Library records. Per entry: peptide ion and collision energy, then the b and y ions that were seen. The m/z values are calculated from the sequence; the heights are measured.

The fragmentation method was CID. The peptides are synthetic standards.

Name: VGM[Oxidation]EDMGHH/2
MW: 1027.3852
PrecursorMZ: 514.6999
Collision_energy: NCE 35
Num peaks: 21
156.077 89 y1
157.097 17 b2
241.102 5 y4(2+)
293.136 27 y2
298.616 2 y5(2+)
304.133 71 b3
350.157 185 y3
363.137 3 y6(2+)
433.175 247 b4
436.655 999 y7(2+)
437.165 999 b8(2+)
465.166 959 y8(2+)
481.198 461 y4
548.202 253 b5
596.225 368 y5
679.243 101 b6
725.267 482 y6
736.264 27 b7
872.303 85 y7
873.323 289 b8
929.324 135 y8

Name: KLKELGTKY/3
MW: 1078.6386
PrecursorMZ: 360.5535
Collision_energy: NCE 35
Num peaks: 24
121.597 1 b2(2+)
155.592 1 y2(2+)
182.081 231 y1
206.116 3 y3(2+)
234.626 35 y4(2+)
242.186 104 b2
250.166 33 b4(2+)
291.168 133 y5(2+)
306.708 252 b5(2+)
310.176 53 y2
335.218 21 b6(2+)
370.281 60 b3
385.742 36 b7(2+)
411.224 86 y3
419.737 178 y7(2+)
468.245 636 y4
476.279 999 y8(2+)
499.324 31 b4
581.329 92 y5
612.408 7 b5
669.429 3 b6
710.372 63 y6
770.477 43 b7
838.467 1 y7

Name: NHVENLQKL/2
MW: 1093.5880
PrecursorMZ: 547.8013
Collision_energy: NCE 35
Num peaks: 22
251.173 5 y4(2+)
252.109 486 b2
260.197 303 y2
297.635 6 b5(2+)
308.195 1 y5(2+)
351.178 347 b3
354.177 40 b6(2+)
388.255 59 y3
418.206 16 b7(2+)
422.250 4 y7(2+)
480.220 110 b4
482.254 190 b8(2+)
490.780 565 y8(2+)
501.340 75 y4
594.263 113 b5
615.382 126 y5
707.347 334 b6
744.425 533 y6
835.406 999 b7
843.493 672 y7
963.501 39 b8
980.552 4 y8